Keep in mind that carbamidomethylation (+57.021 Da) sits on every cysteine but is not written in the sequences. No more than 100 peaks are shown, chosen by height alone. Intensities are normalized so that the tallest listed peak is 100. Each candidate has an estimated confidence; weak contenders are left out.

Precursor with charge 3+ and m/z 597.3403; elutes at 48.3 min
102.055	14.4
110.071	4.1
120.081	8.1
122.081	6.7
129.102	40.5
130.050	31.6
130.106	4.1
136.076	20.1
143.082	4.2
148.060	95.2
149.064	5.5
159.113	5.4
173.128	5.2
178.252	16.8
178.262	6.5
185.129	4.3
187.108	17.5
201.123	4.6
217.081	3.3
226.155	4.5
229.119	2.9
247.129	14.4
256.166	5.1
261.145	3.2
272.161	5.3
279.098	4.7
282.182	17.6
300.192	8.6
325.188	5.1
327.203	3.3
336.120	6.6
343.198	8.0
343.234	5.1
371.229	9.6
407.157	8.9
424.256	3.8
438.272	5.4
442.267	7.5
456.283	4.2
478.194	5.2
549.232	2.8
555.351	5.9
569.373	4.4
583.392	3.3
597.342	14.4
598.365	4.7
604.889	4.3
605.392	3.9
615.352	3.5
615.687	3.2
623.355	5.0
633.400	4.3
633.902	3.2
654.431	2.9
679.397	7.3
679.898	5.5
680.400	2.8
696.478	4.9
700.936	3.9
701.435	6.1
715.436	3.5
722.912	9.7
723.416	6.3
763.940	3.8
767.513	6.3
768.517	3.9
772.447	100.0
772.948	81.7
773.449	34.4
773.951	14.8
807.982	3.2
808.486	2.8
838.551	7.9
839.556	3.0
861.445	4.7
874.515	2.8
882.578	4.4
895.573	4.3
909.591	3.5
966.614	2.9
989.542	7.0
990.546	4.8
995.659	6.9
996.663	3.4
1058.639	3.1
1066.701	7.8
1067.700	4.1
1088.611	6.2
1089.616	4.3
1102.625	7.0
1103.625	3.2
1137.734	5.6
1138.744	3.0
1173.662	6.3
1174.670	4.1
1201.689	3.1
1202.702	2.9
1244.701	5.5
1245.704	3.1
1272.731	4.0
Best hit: VSLAALKKALAAAGYDVE
P(correct): 0.99
Mods: none
Theoretical neutral mass: 1788.9985 Da
Precursor mass error: +0.3 ppm
Cleavages seen: 13 of 17
Measured neutral mass: 1788.999 Da
Specificity: one end was not made by the enzyme
Order taken from the database: V1-S2, K7-A9, Y15-D16
Annotation:
148.060,y1
247.129,y2
187.108,b2
300.192,b3
371.229,b4
442.267,b5
555.351,b6
882.578,b9
995.659,b10
1066.701,b11
1137.734,b12
569.373,b12(2+)
604.889,b13(2+)
633.400,b14(2+)
772.447,b16(2+)
130.050,y1-H2O
229.119,y2-H2O
282.182,b3-H2O
424.256,b5-H2O
763.940,b16-NH3(2+)
159.113,a2
343.234,a4
597.342,prec(3+)
143.082,int. AA
173.128,int. SL-CO
185.129,int. LA
201.123,int. SL
256.166,int. LAA
272.161,int. SLA
279.098,int. YD
327.203,int. ALAA
336.120,int. GYD
343.198,int. SLAA
407.157,int. AGYD
102.055,E immonium
136.076,Y immonium
149.064,y1 iso1
605.392,b13(2+) iso1
633.902,b14(2+) iso1
772.948,b16(2+) iso1
773.449,b16(2+) iso2
773.951,b16(2+) iso3
996.663,b10 iso1
1067.700,b11 iso1
1138.744,b12 iso1

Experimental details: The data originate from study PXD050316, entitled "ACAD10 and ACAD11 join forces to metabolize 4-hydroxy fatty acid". Origin (species): Homo sapiens. The sample: material: cell lysate affinity pull-down; extract: anti-HA pull-down. Peptides were generated by digestion with Glu-C. Instrument: Orbitrap Fusion Lumos, HCD.